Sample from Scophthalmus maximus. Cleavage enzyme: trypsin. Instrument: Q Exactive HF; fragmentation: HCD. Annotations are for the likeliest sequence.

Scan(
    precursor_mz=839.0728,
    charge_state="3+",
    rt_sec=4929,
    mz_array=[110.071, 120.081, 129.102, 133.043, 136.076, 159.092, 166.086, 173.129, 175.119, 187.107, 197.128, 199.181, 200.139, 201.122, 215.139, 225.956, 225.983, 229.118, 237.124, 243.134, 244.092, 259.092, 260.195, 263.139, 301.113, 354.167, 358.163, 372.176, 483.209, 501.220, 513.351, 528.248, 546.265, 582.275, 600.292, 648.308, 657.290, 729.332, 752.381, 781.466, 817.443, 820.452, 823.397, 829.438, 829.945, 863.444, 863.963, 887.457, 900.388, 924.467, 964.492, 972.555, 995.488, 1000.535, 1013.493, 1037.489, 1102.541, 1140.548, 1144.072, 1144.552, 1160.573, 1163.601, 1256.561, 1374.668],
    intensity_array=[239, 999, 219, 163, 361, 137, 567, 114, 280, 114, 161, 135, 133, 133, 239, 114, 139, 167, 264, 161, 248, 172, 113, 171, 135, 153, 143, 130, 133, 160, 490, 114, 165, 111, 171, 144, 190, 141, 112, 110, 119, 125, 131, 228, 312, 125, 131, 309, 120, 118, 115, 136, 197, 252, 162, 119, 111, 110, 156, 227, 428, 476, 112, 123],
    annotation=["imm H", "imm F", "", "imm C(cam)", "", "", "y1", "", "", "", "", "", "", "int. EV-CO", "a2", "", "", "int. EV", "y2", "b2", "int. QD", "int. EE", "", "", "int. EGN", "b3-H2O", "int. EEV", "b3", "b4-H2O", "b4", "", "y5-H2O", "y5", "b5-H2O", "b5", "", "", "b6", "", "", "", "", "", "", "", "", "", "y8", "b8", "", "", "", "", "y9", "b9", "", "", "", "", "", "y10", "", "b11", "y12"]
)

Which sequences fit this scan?
- ELEEVEGNLQDVC[+57.0215]LDLLHATAF 0.99

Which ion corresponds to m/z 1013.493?
At m/z 1013.493: b9, corresponding to the first 9 residues (ELEEVEGNL), charge 1+.